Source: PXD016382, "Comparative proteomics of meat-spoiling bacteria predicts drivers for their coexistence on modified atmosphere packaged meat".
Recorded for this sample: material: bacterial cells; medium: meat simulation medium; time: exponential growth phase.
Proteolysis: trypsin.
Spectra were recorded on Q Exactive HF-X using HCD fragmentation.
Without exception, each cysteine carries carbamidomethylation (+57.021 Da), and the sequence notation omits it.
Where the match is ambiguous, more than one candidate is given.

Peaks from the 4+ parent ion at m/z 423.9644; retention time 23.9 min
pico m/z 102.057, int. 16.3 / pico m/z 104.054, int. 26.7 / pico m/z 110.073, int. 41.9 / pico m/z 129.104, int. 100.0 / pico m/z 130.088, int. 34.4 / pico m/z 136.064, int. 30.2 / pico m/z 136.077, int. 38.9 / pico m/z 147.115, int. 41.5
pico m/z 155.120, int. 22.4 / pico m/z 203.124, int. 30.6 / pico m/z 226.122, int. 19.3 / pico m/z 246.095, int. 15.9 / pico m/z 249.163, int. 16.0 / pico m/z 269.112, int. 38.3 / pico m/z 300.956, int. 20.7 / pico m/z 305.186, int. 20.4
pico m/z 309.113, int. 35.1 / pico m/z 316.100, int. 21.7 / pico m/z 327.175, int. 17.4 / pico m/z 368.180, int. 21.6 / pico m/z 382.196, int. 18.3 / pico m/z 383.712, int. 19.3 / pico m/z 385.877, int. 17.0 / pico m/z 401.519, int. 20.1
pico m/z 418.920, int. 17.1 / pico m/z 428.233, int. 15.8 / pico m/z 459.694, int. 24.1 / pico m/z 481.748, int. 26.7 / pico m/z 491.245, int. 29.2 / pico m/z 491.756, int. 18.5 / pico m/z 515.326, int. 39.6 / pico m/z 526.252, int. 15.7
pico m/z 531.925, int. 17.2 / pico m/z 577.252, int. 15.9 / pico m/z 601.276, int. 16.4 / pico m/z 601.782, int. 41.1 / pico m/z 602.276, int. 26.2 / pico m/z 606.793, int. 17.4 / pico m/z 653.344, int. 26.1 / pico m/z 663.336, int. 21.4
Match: VMHIN(deam)DSKNPQGSHK
Confidence: 0.75
Next best: VMHINDSKN(deam)PQGSHK (0.25)
These differ only in where the modification sits.
Protein: Probable endonuclease 4 (nfo, A0A2R8A0M5)
Taxon: Carnobacterium divergens
Peak annotations (best match): 129.104 = y1-H2O, 110.073 = immonium H, 147.115 = y1, 130.088 = y1-NH3, 203.124 = a2, 104.054 = immonium M, 653.344 = y6, 368.180 = b3, 663.336 = y12^2, 491.756 = y9^2, 382.196 = internal-MHI, 327.175 = y6^2, 606.793 = y11^2, 531.925 = y14^3, 428.233 = y4